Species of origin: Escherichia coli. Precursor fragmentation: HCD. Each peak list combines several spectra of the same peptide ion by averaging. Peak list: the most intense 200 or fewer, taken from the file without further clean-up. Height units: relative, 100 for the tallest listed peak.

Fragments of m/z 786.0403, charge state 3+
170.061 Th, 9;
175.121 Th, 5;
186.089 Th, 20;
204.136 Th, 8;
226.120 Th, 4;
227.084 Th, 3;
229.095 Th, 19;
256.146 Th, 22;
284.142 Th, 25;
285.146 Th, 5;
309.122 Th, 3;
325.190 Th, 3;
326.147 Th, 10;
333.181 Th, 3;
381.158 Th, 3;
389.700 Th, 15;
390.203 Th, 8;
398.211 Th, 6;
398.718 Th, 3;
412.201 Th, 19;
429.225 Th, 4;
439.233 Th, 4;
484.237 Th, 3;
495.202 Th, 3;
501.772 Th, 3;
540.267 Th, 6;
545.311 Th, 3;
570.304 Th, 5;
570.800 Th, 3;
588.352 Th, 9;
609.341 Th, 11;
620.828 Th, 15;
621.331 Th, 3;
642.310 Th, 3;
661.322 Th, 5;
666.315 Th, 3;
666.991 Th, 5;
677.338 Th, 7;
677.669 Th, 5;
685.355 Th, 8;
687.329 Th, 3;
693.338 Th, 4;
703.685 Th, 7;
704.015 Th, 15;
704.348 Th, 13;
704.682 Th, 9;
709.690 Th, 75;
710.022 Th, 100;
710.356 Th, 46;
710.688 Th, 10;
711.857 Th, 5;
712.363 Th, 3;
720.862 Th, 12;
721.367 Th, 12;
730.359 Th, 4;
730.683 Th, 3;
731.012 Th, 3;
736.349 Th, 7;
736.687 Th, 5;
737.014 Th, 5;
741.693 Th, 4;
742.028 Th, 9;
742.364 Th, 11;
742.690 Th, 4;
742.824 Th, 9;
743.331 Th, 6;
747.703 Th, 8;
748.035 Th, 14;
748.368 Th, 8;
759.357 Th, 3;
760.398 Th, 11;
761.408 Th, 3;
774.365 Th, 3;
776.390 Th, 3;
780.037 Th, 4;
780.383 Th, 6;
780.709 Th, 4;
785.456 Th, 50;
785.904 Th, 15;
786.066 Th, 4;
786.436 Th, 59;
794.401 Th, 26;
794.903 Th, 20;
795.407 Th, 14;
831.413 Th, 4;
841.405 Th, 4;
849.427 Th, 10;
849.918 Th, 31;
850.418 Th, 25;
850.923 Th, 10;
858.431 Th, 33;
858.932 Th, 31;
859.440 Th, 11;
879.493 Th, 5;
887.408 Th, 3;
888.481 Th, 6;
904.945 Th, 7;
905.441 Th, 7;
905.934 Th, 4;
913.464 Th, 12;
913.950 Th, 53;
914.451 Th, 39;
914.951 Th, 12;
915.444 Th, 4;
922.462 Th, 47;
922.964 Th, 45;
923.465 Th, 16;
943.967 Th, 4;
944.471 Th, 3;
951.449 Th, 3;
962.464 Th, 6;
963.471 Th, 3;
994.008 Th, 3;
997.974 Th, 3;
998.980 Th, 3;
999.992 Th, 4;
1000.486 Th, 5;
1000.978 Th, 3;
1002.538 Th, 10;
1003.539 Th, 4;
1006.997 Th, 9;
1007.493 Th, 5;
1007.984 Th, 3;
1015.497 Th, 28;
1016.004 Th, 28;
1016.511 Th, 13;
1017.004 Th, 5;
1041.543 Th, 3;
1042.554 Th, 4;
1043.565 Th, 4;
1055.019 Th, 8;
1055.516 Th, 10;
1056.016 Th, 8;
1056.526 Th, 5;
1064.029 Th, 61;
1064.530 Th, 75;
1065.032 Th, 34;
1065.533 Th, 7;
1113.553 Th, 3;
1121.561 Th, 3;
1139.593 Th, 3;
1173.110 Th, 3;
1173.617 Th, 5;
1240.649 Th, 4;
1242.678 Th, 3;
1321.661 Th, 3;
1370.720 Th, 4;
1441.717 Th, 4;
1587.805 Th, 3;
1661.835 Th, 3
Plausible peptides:
1. ANPW[+43.9898]QQFAETHNKGDRVEGK (prob. 0.99)
Mods: carboxylation on W4; Intensity explained: 34%; Source protein: Small ribosomal subunit protein bS1 (rpsA, P0AG67); Residues the ladder does not order: A1-N2, P3-W4, N12-K13, G14-D15, R16-V17, G19-K20
Ion assignments:
  204.136 y2
  333.181 y3
  588.352 y5
  760.398 y7
  1002.538 y9
  501.772 y9++
  1139.593 y10
  570.304 y10++
  1240.649 y11
  620.828 y11++
  685.355 y12++
  720.862 y13++
  1587.805 y14
  794.401 y14++
  858.431 y15++
  922.462 y16++
  186.089 b2
  711.857 y13-H2O++
  849.427 y15-H2O++
  849.918 y15-NH3++
  913.464 y16-H2O++
  913.950 y16-NH3++
  495.202 b4-H2O
  780.037 precursor-H2O+++
  570.800 y10++ 13C
  621.331 y11++ 13C
  712.363 y13-H2O++ 13C
  721.367 y13++ 13C
  761.408 y7 13C
  780.383 precursor-H2O+++ 13C
  780.709 precursor-H2O+++ 13C2
  794.903 y14++ 13C
  795.407 y14++ 13C2
  850.418 y15-NH3++ 13C
  850.923 y15-NH3++ 13C2
  858.932 y15++ 13C
  859.440 y15++ 13C2
  914.451 y16-NH3++ 13C
  914.951 y16-NH3++ 13C2
  915.444 y16-NH3++ 13C3
  922.964 y16++ 13C
  923.465 y16++ 13C2
  1003.539 y9 13C